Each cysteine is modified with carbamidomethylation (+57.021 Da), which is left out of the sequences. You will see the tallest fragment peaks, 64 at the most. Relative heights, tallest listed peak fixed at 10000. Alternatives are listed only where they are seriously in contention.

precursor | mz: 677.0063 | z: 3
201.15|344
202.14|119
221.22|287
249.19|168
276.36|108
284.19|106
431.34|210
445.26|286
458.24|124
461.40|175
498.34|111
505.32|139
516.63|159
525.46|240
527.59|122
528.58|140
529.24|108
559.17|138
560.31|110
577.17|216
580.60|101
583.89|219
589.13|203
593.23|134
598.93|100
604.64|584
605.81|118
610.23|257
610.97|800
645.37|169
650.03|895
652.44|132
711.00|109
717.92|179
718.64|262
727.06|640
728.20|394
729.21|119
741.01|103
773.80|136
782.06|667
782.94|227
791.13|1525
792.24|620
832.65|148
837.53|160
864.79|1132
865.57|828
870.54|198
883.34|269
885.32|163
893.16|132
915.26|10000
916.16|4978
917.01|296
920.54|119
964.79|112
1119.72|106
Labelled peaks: 445.26 = y4 | 525.46 = y9++ | 589.13 = y10++ +Q | 727.06 = y12++ +QF | 791.13 = y13++ +Q | 864.79 = y14++ +F | 915.26 = y15++ +T | 201.15 = b2 +TV | 577.17 = b5 +TFQ | 782.06 = y13-H2O++ | 431.34 = b4-H2O
Proposed sequence: TVTFQQFQEAM[Oxidation]KELGQK (0.99)
Modifications: oxidation on M11
Theoretical neutral mass: 2027.9986 Da
Precursor error: -0.8 ppm
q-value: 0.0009
From protein: Tubulin polymerization promoting protein family member 2 (TPPP2, A0A8D0QLY7)
Residues: 64-80
Species: Sus scrofa
Measured neutral mass: 2027.997 Da

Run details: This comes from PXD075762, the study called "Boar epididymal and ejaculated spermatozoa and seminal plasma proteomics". The biological source of the sample is Sus scrofa domesticus. Recorded for this sample: strain: Pietrain; material: epididymal spermatozoa; health: mature fertile; fraction: gel band 17; extract: SDS extraction, SDS-PAGE in-gel tryptic digest. Cleaved with trypsin. Fragment spectra were generated by CID and measured on LTQ Orbitrap Velos. Fragment tolerance: 0.5 m/z.